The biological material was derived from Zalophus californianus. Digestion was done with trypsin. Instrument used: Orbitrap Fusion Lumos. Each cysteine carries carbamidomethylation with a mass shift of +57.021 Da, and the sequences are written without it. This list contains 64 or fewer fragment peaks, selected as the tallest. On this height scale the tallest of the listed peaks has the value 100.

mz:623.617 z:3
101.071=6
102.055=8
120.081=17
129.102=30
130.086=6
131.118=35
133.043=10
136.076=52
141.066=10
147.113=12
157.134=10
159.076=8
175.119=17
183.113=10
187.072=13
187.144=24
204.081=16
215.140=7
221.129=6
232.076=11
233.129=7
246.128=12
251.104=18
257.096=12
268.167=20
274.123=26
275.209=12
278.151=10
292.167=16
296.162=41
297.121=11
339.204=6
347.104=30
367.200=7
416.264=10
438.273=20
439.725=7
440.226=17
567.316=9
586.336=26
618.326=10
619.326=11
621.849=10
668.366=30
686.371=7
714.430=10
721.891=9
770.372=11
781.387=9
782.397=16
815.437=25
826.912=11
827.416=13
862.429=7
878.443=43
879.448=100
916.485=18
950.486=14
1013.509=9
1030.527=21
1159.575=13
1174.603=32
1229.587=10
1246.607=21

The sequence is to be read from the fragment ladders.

Converting the precursor at m/z 623.617 (3+) to neutral mass gives 1867.829 Da.

The y series goes from the C-terminus, and its starting value is water plus a proton (19.018):
y1 147.113: +128.095 = K
y2 275.209: +128.096 = K
y3 438.273: +163.064 = Y
y4 567.316: +129.043 = E
y5 668.366: +101.050 = T
y6 815.437: +147.071 = F
y7 916.485: +101.048 = T
y8 1030.527: +114.042 = N
y9 1159.575: +129.048 = E
y10 1246.607: +87.032 = S
Between the last y ion and the whole peptide (MH+): 622.23 = a gap (residues unknown)

Sequence with mass gaps: [gap 622.23]SENTFTEYKK.

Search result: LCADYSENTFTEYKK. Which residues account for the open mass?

LC[+57.0215]ADY weighs 622.242, for the gap of 622.23.
Calculated mass 1867.830 Da; observed 1867.829 Da.

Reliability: very strong, 99%
Annotated peaks:
imm(E): 102.055
imm(F): 120.081
y1-H2O+: 129.102
y1-NH3+: 130.086
imm(C(cam)): 133.043
imm(Y): 136.076
y1+: 147.113
a2+: 246.128
b2+: 274.123
y2+: 275.209
int CAD: 347.104
y3+: 438.273
y4+: 567.316
y5+: 668.366
y6+: 815.437
y7+: 916.485
y8-NH3+: 1013.509
y8+: 1030.527
y9+: 1159.575
y10-NH3+: 1229.587
y10+: 1246.607